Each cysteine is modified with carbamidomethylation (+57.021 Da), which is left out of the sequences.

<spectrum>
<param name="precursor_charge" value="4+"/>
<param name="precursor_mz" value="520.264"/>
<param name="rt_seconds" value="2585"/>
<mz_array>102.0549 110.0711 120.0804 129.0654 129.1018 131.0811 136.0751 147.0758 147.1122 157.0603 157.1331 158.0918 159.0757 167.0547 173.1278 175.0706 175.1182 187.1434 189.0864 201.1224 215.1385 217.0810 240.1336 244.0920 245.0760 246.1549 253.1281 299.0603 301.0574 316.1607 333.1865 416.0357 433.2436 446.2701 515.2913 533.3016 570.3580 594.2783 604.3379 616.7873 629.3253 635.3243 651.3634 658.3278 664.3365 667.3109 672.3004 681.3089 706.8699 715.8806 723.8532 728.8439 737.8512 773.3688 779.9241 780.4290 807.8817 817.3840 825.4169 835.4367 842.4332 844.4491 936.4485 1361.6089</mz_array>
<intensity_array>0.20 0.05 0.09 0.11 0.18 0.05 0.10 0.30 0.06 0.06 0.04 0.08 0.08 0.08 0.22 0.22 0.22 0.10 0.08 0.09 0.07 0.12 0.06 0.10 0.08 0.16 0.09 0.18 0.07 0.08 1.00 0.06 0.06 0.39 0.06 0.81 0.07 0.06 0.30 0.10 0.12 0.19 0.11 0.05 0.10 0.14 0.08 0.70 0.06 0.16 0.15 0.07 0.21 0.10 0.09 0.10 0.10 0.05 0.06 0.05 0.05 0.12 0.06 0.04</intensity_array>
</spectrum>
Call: SSSEEKEALRDEIASLSAR, confident
Theoretical neutral mass: 2077.0287 Da
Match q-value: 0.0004
Precursor neutral mass: 2077.027 Da
Stretches of unproven order: S3-E4, A8-D11
Labelled peaks:
102.0549 E immonium
131.0811 internal AS-CO
147.0758 a2
157.0603 b2-H2O
158.0918 y1-NH3
159.0757 internal AS
173.1278 internal SL-CO
175.0706 b2
175.1182 y1
189.0864 internal SE-CO
201.1224 internal SL
217.0810 internal SE
244.0920 b3-H2O
245.0760 internal DE
246.1549 y2
316.1607 y3-NH3
333.1865 y3
446.2701 y4
515.2913 y5-H2O
533.3016 y5
604.3379 y6
616.7873 b11²⁺
651.3634 y12²⁺
664.3365 y18³⁺
672.3004 b12-H2O²⁺
681.3089 b12²⁺
706.8699 y13-H2O²⁺
715.8806 y13²⁺
728.8439 b13-H2O²⁺
737.8512 b13²⁺
773.3688 b14²⁺
779.9241 y14²⁺
780.4290 y14²⁺ 13C
807.8817 b15-H2O²⁺
835.4367 y15-H2O²⁺
844.4491 y15²⁺
1361.6089 b12

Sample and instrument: Sample from Actinia fragacea. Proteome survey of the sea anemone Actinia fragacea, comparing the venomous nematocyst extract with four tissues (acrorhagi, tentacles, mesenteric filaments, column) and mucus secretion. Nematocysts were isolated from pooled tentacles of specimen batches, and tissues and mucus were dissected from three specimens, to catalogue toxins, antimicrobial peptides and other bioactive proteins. The protein sample was treated with trypsin for digestion. Measured on Q Exactive HF (HCD).